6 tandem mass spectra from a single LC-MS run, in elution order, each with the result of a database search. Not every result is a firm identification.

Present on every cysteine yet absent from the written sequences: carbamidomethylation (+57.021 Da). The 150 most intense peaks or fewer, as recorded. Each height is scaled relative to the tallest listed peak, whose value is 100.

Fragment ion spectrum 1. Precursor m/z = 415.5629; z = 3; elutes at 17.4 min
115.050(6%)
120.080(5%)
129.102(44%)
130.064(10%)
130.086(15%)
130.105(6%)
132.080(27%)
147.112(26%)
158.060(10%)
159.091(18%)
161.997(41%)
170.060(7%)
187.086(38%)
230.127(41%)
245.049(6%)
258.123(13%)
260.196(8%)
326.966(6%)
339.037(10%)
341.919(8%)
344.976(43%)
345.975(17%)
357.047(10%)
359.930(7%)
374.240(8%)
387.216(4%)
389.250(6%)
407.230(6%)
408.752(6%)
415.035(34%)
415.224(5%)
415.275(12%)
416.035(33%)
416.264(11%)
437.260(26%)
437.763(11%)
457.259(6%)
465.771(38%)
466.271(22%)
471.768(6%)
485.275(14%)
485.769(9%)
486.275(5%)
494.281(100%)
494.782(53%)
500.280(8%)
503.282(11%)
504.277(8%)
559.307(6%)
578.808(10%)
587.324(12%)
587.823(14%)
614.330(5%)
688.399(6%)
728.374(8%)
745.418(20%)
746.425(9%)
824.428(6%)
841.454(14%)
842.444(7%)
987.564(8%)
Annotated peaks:
y1 +K	147.112
y2 +L	260.196
y3 +N	374.240
y4 +E	503.282
y5 +K[GG]	745.418
y6++ +K	437.260
y7++ +G	465.771
y8 +G	987.564
y8++	494.281
y9++ +W	587.324
b2 +AW	258.123
y1-H2O	129.102
y1-NH3	130.086
y4-H2O	485.275
y7-NH3++	457.259
y8-NH3++	485.769
y9-NH3++	578.808
a2	230.127
int. GG	115.050
int. KK[GG]E	500.280
immonium W	159.091
y1-H2O iso1	130.105
y6++ iso1	437.763
y7++ iso1	466.271
y8-NH3++ iso1	486.275
y8++ iso1	494.782
y9++ iso1	587.823
y5 iso1	746.425
Candidate: AWGGKK[GG]ENLK (95%) or AWGGK[GG]KENLK (5%)
The doubt is over which residue is modified.
Molecular formula: C55H89N17O16
Theoretical neutral mass: 1243.6673 Da
Share of listed intensity explained: 57%
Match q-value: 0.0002

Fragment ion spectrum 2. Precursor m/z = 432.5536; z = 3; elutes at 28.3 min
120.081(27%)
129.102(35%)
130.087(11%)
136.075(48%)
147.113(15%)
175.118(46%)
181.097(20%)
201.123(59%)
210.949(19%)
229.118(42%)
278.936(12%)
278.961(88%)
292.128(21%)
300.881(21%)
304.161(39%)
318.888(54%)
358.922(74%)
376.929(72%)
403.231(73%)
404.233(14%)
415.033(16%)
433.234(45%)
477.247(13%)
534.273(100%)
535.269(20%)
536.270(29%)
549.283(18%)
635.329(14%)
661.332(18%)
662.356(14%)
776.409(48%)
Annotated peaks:
y1 +R	175.118
y2 +E	304.161
y3 +V	403.231
y4 +M	534.273
y5 +K[GG]	776.409
b2 +VE	229.118
a2	201.123
int. YQ	292.128
immonium Y	136.075
y3 iso1	404.233
Candidate: VEYQK[GG]MVER (99%)
Molecular formula: C55H90N16O18S
Theoretical neutral mass: 1294.6340 Da
Share of listed intensity explained: 44%
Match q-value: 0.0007

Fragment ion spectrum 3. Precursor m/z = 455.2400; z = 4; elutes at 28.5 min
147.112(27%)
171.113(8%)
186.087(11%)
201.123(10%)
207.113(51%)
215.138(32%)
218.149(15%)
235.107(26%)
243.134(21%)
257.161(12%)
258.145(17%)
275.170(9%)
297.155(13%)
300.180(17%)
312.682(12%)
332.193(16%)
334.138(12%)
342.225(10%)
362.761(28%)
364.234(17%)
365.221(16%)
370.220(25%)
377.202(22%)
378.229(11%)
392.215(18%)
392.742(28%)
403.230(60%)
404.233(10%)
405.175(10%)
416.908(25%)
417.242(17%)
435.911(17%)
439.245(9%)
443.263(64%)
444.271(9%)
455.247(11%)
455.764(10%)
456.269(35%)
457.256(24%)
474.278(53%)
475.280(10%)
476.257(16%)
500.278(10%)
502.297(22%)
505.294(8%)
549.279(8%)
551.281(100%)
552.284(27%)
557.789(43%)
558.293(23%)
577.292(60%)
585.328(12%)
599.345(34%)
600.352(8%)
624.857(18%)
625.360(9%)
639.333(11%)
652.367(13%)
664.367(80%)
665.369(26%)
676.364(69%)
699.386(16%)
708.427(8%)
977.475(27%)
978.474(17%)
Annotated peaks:
y1 +K	147.112
y2 +Q	275.170
y3 +G	332.193
y4 +A	403.230
y5 +V	502.297
y6 +P	599.345
y6++	300.180
y10+++	392.215
b2 +IE	243.134
y2-H2O	257.161
y2-NH3	258.145
a2	215.138
int. DAF	334.138
y4 iso1	404.233
y6 iso1	600.352
Candidate: IESEKGK[GG]DAFPVAGQK (55%) or IESEK[GG]GKDAFPVAGQK (40%)
The doubt is over which residue is modified.

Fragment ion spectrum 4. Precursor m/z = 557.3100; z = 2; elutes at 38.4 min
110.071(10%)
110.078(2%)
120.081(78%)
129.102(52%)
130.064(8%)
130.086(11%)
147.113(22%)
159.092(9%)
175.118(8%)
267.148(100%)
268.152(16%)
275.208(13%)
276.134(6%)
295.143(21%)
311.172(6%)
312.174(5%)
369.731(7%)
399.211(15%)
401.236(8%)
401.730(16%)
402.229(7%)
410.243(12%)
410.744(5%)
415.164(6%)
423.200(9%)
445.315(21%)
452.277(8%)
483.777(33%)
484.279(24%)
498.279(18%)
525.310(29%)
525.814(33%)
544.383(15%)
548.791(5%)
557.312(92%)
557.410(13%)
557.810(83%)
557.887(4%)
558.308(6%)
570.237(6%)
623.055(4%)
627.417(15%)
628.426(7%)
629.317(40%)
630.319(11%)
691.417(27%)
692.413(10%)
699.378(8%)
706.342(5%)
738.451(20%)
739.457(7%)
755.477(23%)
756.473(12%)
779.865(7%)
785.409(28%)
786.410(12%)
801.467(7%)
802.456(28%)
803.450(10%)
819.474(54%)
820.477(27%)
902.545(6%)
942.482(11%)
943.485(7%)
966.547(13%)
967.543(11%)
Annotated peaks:
y1 +K	147.113
y2 +K	275.208
y4 +GL	445.315
y5 +V	544.383
y6 +M[Oxidation]	691.417
y7 +Q	819.474
y7++	410.243
y8 +F	966.547
y8++	483.777
b2 +FF	295.143
b3 +Q	423.200
b4 +M[Oxidation]	570.237
y1-H2O	129.102
y1-NH3	130.086
y6-CH4SO	627.417
y7-CH4SO	755.477
y7-NH3	802.456
y7-NH3++	401.730
y8-CH4SO	902.545
a2	267.148
precursor-CH4SO++	525.310
precursor-NH3++	548.791
precursor++	557.312
int. FQ	276.134
immonium F	120.081
a2 iso1	268.152
y7-NH3++ iso1	402.229
y7++ iso1	410.744
y8++ iso1	484.279
precursor-CH4SO++ iso1	525.814
precursor++ iso1	557.810
precursor++ iso2	558.308
y6-CH4SO iso1	628.426
y7 iso1	820.477
y8 iso1	967.543
Candidate: FFQM[Oxidation]VGLKK (99%)
Molecular formula: C53H84N12O12S
Theoretical neutral mass: 1112.6052 Da
Share of listed intensity explained: 74%
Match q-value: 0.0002

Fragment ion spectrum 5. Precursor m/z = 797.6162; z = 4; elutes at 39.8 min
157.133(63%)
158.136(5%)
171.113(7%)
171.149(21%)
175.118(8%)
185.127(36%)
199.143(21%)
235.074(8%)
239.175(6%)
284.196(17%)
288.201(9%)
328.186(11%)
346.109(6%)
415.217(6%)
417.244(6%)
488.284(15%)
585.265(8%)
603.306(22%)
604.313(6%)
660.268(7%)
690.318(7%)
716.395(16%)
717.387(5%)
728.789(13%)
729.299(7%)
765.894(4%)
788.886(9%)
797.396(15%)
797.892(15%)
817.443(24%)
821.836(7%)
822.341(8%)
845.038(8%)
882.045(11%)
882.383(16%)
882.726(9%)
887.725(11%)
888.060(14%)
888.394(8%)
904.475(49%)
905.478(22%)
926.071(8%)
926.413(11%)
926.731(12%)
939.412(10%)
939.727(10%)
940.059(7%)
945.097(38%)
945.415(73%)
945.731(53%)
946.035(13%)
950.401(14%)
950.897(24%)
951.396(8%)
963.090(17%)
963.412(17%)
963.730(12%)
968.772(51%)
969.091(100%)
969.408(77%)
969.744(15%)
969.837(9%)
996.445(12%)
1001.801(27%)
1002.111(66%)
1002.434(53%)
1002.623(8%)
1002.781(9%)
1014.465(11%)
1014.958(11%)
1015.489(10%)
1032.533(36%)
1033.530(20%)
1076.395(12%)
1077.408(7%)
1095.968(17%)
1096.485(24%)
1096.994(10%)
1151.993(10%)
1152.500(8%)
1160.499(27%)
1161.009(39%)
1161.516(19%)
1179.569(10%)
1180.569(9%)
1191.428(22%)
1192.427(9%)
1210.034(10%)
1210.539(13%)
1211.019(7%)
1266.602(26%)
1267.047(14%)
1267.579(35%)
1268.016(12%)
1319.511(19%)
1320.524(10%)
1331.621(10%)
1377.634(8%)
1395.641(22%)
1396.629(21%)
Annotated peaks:
y8	1076.395
y9 +D	1191.428
y10 +K	1319.511
y10++	660.268
y11++ +H	728.789
y12++ +W	821.836
y15++ +GTV	950.401
y16++ +K	1014.465
y17++ +Y	1095.968
y18++ +E	1160.499
y19++ +V	1210.034
y20++ +N	1267.047
y20+++	845.038
y21+++ +Q	887.725
y22+++ +D	926.071
y24+++ +AG	968.772
b2 +AI	185.127
b3 +V	284.196
y18-NH3++	1151.993
b23-H2O++	1331.621
a2	157.133
a2 iso1	158.136
y12++ iso1	822.341
y21+++ iso1	888.060
y21+++ iso2	888.394
y22+++ iso1	926.413
y15++ iso1	950.897
y15++ iso2	951.396
y16++ iso1	1014.958
y8 iso1	1077.408
y18-NH3++ iso1	1152.500
y18++ iso1	1161.009
y18++ iso2	1161.516
y9 iso1	1192.427
y19++ iso1	1210.539
y10 iso1	1320.524
Candidate: AIVAGDQNVEYKGTVWHKDCFTCSNCK (99%)
Molecular formula: C136H207N39O44S3
Theoretical neutral mass: 3186.4321 Da
Share of listed intensity explained: 32%
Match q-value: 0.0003
Apparently also in the isolation window: VVESM[Oxidation]QSTLDAEIR [z=2] - y1 175.118, b2 199.143, y2 288.201, b3 328.186, b4 415.217, y3 417.244, y4 488.284, y5 603.306, y6 716.395, y7 817.443, y8 904.475, y9 1032.533, y10 1179.569, y11 1266.602, y12 1395.641

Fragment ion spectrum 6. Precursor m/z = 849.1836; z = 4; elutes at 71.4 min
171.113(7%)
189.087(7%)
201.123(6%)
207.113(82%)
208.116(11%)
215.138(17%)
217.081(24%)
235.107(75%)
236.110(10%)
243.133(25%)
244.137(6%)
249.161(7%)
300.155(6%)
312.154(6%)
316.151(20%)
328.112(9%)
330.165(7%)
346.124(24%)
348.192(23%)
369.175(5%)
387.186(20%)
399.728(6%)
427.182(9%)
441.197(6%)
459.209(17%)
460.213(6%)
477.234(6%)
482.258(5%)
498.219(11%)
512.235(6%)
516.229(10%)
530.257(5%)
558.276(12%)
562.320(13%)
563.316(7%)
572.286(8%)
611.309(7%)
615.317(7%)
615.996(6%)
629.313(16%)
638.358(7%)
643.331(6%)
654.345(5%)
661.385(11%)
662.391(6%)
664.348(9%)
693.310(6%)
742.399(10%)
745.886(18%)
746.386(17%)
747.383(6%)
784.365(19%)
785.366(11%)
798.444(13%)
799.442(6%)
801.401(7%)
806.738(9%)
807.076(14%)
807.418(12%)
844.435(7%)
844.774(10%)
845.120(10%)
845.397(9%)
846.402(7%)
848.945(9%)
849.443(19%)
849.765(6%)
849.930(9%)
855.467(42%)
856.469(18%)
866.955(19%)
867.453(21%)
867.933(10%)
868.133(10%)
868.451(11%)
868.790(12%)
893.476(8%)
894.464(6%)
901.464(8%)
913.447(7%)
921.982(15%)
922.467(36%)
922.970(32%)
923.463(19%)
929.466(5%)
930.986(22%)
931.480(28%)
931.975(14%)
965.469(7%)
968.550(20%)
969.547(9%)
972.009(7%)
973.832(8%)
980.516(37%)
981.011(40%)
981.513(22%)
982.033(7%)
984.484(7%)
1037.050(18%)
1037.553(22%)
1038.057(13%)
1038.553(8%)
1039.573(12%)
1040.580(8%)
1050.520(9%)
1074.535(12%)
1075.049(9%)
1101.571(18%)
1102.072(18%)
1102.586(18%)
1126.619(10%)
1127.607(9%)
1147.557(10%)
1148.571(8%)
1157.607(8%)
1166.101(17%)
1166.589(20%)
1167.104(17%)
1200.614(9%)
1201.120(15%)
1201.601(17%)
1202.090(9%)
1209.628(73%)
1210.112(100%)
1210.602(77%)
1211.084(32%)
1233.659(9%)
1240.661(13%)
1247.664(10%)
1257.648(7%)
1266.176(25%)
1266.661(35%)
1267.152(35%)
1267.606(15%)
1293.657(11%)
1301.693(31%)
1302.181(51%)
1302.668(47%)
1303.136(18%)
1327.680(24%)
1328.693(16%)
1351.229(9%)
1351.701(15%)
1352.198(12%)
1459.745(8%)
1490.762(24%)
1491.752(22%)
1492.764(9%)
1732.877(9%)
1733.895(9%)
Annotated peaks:
y5	562.320
y6 +V	661.385
y7 +H	798.444
y7++	399.728
y8 +G	855.467
y9 +L	968.550
y10 +A	1039.573
y11 +S	1126.619
y12 +N	1240.661
y13 +S	1327.680
y13++	664.348
y14 +Y	1490.762
y14++	745.886
y15 +K[GG]	1732.877
y15++	866.955
y16++ +Q	930.986
y17++ +V	980.516
y18++ +L	1037.050
y19++ +E	1101.571
y20++ +E	1166.101
y21++ +S	1209.628
y21+++	806.738
y22++ +I	1266.176
y22+++	844.435
y23++ +A	1301.693
y23+++	868.133
y24++ +V	1351.229
b2 +AY	235.107
b3 +L	348.192
b4 +E	477.234
b6 +SE	693.310
y16-H2O++	921.982
y16-NH3++	922.467
y17-NH3++	972.009
y20-NH3++	1157.607
y21-H2O++	1200.614
y21-NH3++	1201.120
y22-NH3++	1257.648
b8-H2O	845.397
a2	207.113
int. VA	171.113
int. ST	189.087
int. IS	201.123
int. TI	215.138
int. ES	217.081
int. LE	243.133
int. EVA	300.155
int. LES-H2O	312.154
int. SEV	316.151
int. ESE-H2O	328.112
int. LES	330.165
int. ESE	346.124
int. SEVA	387.186
int. LESE	459.209
a2 iso1	208.116
b2 iso1	236.110
int. LE iso1	244.137
int. LESE iso1	460.213
y6 iso1	662.391
y14++ iso1	746.386
y7 iso1	799.442
y21+++ iso1	807.076
y22+++ iso1	844.774
b8-H2O iso1	846.402
y8 iso1	856.469
y15++ iso1	867.453
y16-NH3++ iso1	922.970
y16++ iso1	931.480
y16++ iso2	931.975
y9 iso1	969.547
y17++ iso1	981.011
y17++ iso2	981.513
y18++ iso1	1037.553
y18++ iso2	1038.057
y18++ iso3	1038.553
y10 iso1	1040.580
y19++ iso1	1102.072
y13 iso1	1328.693
Candidate: AYLESEVAISEELVQK[GG]YSNSALGHVNSTIK (99%)
Molecular formula: C148H237N39O52
Theoretical neutral mass: 3392.7100 Da
Share of listed intensity explained: 57%
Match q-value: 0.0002

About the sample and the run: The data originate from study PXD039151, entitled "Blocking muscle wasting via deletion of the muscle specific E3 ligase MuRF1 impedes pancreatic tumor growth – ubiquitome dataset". Sample source (organism): Mus musculus. The study asks whether the muscle-specific E3 ubiquitin ligase MuRF1 is required for muscle wasting caused by pancreatic cancer. Wild-type and MuRF1 knockout mice received orthotopic KPC pancreatic tumor cells or saline (sham), and tibialis anterior muscles were collected over tumor progression. This dataset covers the ubiquitinome, measured on pooled muscle samples per group. Sample details: material: tibialis anterior muscle (pooled); extract: diGly (K-ε-GG) ubiquitin remnant peptide enrichment. Proteins were cut into peptides with trypsin. Note that the data were acquired on Orbitrap Fusion Lumos with HCD fragmentation.